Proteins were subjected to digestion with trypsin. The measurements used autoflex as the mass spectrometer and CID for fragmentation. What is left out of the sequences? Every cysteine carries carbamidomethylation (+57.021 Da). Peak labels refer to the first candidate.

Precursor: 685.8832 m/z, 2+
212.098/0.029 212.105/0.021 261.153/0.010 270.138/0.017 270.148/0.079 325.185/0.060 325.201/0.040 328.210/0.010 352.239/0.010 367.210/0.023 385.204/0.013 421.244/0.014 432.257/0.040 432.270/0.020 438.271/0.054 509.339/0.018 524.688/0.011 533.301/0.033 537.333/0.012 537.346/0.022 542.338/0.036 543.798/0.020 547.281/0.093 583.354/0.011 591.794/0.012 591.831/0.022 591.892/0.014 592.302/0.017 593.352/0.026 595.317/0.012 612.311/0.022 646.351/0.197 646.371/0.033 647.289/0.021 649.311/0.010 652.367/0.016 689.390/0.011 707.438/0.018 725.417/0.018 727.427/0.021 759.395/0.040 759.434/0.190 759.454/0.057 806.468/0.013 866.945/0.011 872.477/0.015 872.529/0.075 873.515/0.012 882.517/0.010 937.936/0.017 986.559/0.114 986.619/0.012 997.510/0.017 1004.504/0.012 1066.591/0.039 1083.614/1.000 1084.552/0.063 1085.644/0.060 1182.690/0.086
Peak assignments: 432.257 = y4+, 547.281 = y5+ +N[+0.9840], 646.351 = y6+ +V, 759.434 = y7+ +L, 872.529 = y8+ +L, 986.559 = y9+ +N, 1083.614 = y10+ +P, 1182.690 = y11+ +V, 385.204 = b4+, 725.417 = b7+ +NLL, 1066.591 = y10-NH3+, 533.301 = y10-H2O++, 270.148 = b3-H2O+, 595.317 = b6-NH3+, 806.468 = b8-H2O+, 212.105 = int. PN, 325.185 = int. PNL, 438.271 = int. PNLL, 652.367 = int. PNLLVN[+0.9840]
Likeliest peptide: STVPNLLVN[+0.9840]GISR
Conf.: 99%
Precursor mass error: -3.4 ppm; Bonds covered: 8 of 12; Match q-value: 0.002; Order not fixed by the main ion series: S1-T2, G10-R13